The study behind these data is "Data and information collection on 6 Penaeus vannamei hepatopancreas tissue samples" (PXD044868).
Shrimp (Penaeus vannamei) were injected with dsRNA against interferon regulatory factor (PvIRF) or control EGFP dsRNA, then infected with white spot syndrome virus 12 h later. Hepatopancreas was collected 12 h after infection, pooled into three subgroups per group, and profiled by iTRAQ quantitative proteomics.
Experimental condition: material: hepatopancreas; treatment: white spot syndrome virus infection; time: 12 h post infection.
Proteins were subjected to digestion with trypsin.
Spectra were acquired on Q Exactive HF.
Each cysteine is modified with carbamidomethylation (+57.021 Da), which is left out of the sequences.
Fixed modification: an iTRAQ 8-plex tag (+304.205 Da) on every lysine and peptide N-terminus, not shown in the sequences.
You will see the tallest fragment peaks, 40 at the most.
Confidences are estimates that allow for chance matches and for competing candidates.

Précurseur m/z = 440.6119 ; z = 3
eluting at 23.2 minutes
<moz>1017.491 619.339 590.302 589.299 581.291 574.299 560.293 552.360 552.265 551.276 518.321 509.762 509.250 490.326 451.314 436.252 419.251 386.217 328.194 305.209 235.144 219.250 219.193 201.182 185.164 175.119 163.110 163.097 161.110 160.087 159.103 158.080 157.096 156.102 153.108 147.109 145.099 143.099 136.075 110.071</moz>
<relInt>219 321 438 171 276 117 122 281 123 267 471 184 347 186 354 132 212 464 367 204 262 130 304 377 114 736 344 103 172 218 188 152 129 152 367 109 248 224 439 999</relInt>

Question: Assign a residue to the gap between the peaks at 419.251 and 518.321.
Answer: The spacing of 99.070 matches valine (V), whose residue mass is 99.068.

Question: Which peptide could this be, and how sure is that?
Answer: GGVHLTK
Certainty: 98%

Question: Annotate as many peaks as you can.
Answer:
- 110.07: immonium H
- 305.21: intact tag
- 328.19: b4++
- 419.25: b2
- 451.31: y1
- 490.33: a3
- 518.32: b3
- 552.36: y2

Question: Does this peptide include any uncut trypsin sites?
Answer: No missed cleavages.